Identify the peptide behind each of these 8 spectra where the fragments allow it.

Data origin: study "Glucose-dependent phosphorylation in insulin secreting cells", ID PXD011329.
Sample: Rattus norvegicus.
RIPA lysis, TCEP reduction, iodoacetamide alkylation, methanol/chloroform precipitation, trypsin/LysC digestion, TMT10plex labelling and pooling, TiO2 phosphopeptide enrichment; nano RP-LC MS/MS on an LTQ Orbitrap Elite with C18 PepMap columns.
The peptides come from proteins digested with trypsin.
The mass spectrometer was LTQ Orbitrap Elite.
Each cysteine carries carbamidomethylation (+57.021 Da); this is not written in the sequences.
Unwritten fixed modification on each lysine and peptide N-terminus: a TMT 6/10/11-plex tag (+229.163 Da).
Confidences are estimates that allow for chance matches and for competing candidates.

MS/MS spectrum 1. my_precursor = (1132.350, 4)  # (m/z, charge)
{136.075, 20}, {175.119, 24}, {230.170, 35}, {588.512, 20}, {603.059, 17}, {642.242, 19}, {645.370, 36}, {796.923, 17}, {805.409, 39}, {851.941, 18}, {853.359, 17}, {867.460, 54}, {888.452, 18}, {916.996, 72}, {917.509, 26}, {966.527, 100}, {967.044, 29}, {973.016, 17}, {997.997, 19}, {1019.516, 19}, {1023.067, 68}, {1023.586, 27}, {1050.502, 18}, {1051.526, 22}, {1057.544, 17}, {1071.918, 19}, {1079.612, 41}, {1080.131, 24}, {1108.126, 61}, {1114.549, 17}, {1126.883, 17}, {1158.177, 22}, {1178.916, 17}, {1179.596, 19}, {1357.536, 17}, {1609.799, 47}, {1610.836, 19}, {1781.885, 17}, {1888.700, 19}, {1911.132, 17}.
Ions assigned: 175.119 y1 +R, 645.370 y6, 888.452 y8 +QD, 1051.526 y9 +Y, 1609.799 y14, 805.409 y14^2+, 867.460 b11^2+, 916.996 b12^2+ +V, 966.527 b13^2+ +V, 1023.067 b14^2+ +I, 1079.612 b15^2+ +L, 1108.126 b16^2+ +G, 136.075 imm(Y), 230.170 intact tag
Best candidate: QVQEFLKDGDDVVILGVFQGVGDPGYLQYQDAANTLR [90%]
Calculated mass: 4525.3535 Da | Backbone bonds with an ion: 11 of 36

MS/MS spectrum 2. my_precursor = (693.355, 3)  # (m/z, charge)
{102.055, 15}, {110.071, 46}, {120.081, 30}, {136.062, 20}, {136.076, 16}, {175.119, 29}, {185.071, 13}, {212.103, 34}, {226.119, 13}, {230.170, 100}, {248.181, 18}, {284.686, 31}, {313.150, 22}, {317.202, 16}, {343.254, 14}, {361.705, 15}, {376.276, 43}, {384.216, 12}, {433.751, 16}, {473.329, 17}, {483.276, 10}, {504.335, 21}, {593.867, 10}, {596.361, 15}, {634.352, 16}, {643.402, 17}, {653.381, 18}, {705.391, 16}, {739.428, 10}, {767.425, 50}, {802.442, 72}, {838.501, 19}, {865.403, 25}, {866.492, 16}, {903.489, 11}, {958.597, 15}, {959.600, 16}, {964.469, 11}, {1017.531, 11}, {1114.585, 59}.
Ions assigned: 175.119 y1 +R, 634.352 y6, 705.391 y7 +A, 802.442 y8 +P, 903.489 y9 +T, 1017.531 y10 +N, 1114.585 y11 +P, 317.202 b1 +S, 865.403 b6, 964.469 b7 +V, 483.276 b3-H3PO4, 596.361 b4-H3PO4, 653.381 b5-H3PO4, 767.425 b6-H3PO4, 866.492 b7-H3PO4, 313.150 internal-PNT, 230.170 intact tag
Best candidate: SPS(ph)LGNVPNTPASTISAR [90%]; else S(ph)PSLGNVPNTPASTISAR [5%]
Calculated mass: 2077.0408 Da | Backbone bonds with an ion: 9 of 17

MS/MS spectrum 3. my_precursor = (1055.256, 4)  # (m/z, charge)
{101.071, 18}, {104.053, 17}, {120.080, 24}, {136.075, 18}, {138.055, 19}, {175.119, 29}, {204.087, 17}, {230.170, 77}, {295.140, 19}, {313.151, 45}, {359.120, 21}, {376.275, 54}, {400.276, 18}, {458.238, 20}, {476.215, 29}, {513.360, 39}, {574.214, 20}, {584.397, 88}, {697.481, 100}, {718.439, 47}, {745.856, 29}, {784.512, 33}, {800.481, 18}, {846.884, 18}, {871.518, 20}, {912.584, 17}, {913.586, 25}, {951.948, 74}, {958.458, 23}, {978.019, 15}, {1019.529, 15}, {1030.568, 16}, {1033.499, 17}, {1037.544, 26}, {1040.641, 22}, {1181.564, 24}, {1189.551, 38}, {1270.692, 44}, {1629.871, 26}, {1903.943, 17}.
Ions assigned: 376.275 y1 +K, 718.439 y4 +GER, 400.276 b2 +GL, 513.360 b3 +L, 584.397 b4 +A, 697.481 b5 +L, 784.512 b6 +S, 1270.692 b10, 745.856 y12-H3PO4^2+, 846.884 y14-H3PO4^2+, 951.948 y16-H3PO4^2+, 1189.551 y20-H3PO4^2+, 295.140 internal-PTN-H2O, 313.151 internal-PTN, 359.120 internal-QDD, 476.215 internal-PTNY, 101.071 imm(Q), 104.053 imm(M), 136.075 imm(Y), 230.170 intact tag
Best candidate: GLLALSQQDDLMDLPTNYPLSDSEDEAGS(ph)DGERK [60%]; else GLLALSQQDDLMDLPTNYPLSDS(ph)EDEAGSDGERK [25%]

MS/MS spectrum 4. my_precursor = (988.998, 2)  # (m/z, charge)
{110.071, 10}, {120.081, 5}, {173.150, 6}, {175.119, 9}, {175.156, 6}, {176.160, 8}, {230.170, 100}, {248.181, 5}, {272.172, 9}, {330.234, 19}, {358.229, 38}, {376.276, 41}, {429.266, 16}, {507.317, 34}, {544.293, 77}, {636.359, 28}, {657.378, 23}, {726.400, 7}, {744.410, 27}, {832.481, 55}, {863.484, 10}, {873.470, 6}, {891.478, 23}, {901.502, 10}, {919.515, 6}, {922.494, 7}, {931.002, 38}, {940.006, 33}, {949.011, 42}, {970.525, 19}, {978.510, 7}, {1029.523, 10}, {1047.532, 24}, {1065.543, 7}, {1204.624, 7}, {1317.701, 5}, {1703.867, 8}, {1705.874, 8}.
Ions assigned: 376.276 y1 +K, 507.317 y2 +M, 636.359 y3 +E, 832.481 y5 +PV, 358.229 b1 +Q, 429.266 b2 +A, 544.293 b3 +D, 657.378 b4 +L, 744.410 b5 +S, 891.478 b6 +F, 978.510 b7 +S, 901.502 y6-H3PO4, 726.400 b5-H2O, 873.470 b6-H2O, 1047.532 b8-H3PO4, 330.234 a1, 863.484 a6, 940.006 precursor-H3PO4^2+, 120.081 imm(F), 230.170 intact tag
Best candidate: QADLSFSS(ph)PVEMK [95%]
Calculated mass: 1975.9732 Da | Backbone bonds with an ion: 11 of 12

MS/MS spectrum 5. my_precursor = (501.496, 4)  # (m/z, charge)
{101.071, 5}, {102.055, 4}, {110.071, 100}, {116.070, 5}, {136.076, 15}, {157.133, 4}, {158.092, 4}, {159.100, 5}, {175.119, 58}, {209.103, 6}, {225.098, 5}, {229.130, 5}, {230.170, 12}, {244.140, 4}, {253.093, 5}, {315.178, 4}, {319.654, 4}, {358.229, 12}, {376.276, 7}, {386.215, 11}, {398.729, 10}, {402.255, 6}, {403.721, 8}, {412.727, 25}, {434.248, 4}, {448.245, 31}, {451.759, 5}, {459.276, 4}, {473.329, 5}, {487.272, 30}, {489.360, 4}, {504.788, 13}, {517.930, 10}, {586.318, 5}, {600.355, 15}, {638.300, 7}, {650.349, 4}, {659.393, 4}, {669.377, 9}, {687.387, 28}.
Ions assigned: 175.119 y1 +R, 600.355 b4, 687.387 b5 +S, 412.727 b6^2+ +H, 448.245 b7^2+ +A, 158.092 y1-NH3, 669.377 b5-H2O, 403.721 b6-H2O^2+, 402.255 a2, 659.393 a5, 209.103 internal-HA, 225.098 internal-SH, 102.055 imm(E), 110.071 imm(H), 230.170 intact tag
Best candidate: EAAVSHAGS(ph)MHRERR [85%]
Calculated mass: 2001.9519 Da | Backbone bonds with an ion: 5 of 14

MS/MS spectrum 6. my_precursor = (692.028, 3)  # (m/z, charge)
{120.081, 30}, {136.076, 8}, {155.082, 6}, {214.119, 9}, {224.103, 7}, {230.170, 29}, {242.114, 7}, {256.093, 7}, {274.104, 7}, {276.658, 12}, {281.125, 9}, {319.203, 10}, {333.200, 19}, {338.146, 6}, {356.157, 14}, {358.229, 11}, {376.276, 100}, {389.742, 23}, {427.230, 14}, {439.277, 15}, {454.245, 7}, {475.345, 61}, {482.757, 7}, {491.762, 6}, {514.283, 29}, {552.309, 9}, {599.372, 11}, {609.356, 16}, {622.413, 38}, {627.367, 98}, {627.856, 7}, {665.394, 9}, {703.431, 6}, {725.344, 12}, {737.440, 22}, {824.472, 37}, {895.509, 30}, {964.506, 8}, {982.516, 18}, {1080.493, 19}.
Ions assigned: 376.276 y1 +K, 475.345 y2 +V, 622.413 y3 +F, 737.440 y4 +D, 824.472 y5 +S, 895.509 y6 +A, 358.229 b1 +Q, 725.344 b4 +SS(ph)L, 1080.493 b9, 514.283 b3-H3PO4, 627.367 b4-H3PO4, 982.516 b9-H3PO4, 155.082 internal-PG, 214.119 internal-GGV, 224.103 internal-PGS-H2O, 242.114 internal-PGS, 256.093 internal-ASD-H2O, 274.104 internal-ASD, 356.157 internal-PGSGG, 120.081 imm(F), 230.170 intact tag
Best candidate: QSS(ph)LPGSGGVASDFVK [50%]; else QS(ph)SLPGSGGVASDFVK [45%]

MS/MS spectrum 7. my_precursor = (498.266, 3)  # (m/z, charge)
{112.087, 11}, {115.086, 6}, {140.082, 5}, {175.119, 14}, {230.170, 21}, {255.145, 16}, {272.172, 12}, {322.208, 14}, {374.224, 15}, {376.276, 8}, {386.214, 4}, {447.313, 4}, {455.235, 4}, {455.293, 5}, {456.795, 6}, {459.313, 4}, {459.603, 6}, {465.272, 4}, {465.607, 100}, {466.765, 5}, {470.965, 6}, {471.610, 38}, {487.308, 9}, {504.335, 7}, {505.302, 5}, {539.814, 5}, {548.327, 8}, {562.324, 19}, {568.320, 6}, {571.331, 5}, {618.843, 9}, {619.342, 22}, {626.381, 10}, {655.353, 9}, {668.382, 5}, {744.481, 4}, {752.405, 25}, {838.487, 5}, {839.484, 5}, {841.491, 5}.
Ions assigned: 175.119 y1 +R, 272.172 y2 +P, 386.214 y3 +N, 374.224 b2 +GS, 487.308 b3 +I, 322.208 b4^2+ +R, 255.145 y2-NH3, 455.235 y4-H3PO4, 568.320 y5-H3PO4, 655.353 y6-H3PO4, 752.405 y7-H3PO4, 626.381 b4-NH3, 505.302 b8-H3PO4^2+, 562.324 b9-H3PO4^2+, 459.313 a3, 465.607 precursor-H3PO4^3+, 112.087 imm(R-NH3), 230.170 intact tag
Best candidate: GSIRPSIS(ph)NPR [98%]
Calculated mass: 1491.7762 Da | Backbone bonds with an ion: 6 of 10

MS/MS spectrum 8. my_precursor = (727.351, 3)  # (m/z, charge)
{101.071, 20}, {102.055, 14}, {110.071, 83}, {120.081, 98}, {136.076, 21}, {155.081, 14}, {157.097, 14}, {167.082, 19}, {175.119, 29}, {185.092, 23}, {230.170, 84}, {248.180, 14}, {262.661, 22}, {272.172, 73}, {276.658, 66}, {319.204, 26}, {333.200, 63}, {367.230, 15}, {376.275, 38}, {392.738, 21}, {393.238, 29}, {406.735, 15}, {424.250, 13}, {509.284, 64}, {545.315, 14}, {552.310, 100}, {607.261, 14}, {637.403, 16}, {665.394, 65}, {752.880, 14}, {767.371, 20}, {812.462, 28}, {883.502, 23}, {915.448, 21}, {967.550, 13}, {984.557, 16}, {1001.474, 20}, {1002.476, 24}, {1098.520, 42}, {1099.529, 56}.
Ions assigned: 175.119 y1 +R, 272.172 y2 +P, 607.261 y5 +PAS(ph), 367.230 b1 +H, 424.250 b2 +G, 552.310 b3 +Q, 276.658 b3^2+, 665.394 b4 +L, 333.200 b4^2+, 812.462 b5 +F, 406.735 b5^2+, 883.502 b6 +A, 509.284 y5-H3PO4, 767.371 y7-H3PO4, 1001.474 y9-H3PO4, 1098.520 y10-H3PO4, 637.403 a4, 157.097 internal-PS-CO, 167.082 internal-PS-H2O, 185.092 internal-PS, 101.071 imm(Q), 102.055 imm(E), 110.071 imm(H), 120.081 imm(F), 230.170 intact tag, 1002.476 y9-H3PO4 isotope, 1099.529 y10-H3PO4 isotope
Best candidate: HGQLFATPSFEEPAS(ph)PR [99%]
Calculated mass: 2179.0302 Da | Backbone bonds with an ion: 9 of 16